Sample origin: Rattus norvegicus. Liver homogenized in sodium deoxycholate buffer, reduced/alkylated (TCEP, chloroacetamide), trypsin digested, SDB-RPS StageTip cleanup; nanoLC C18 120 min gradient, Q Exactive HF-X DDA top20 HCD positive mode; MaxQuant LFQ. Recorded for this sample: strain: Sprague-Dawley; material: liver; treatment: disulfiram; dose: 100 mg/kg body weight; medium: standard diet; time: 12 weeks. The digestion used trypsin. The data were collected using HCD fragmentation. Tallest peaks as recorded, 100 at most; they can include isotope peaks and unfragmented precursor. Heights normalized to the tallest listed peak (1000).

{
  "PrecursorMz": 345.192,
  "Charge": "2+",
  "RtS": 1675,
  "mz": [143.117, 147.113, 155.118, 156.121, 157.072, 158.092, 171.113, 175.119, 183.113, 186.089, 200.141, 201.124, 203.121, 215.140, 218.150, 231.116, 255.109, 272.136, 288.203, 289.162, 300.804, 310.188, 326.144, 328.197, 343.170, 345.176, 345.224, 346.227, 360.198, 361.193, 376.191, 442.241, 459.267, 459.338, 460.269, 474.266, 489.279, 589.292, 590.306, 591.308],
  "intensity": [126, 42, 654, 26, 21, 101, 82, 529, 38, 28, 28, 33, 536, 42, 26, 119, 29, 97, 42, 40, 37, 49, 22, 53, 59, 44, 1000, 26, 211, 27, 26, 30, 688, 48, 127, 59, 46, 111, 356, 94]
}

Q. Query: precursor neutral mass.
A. Using (m/z − 1.00728) × 2, the mass is 688.369 Da.

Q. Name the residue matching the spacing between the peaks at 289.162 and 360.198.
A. Here the gap is 71.036, a match for alanine (A) with its residue mass of 71.037.

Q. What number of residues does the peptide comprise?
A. Length: 7 residues.

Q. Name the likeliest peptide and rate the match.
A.
1. VMVAGGR, probability 99%

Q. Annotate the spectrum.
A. 175.119 = y1, 289.162 = y3, 360.198 = y4, 459.267 = y5, 590.306 = y6, 231.116 = b2, 158.092 = y1-NH3, 272.136 = y3-NH3, 343.170 = y4-NH3, 442.241 = y5-NH3, 203.121 = a2, 143.117 = int VA-CO, 171.113 = int VA, 186.089 = int AGG, 460.269 = y5 iso1, 591.308 = y6 iso1

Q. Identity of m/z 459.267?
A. The ion y5 accounts for m/z 459.267: the last 5 residues (VAGGR), charge 1+.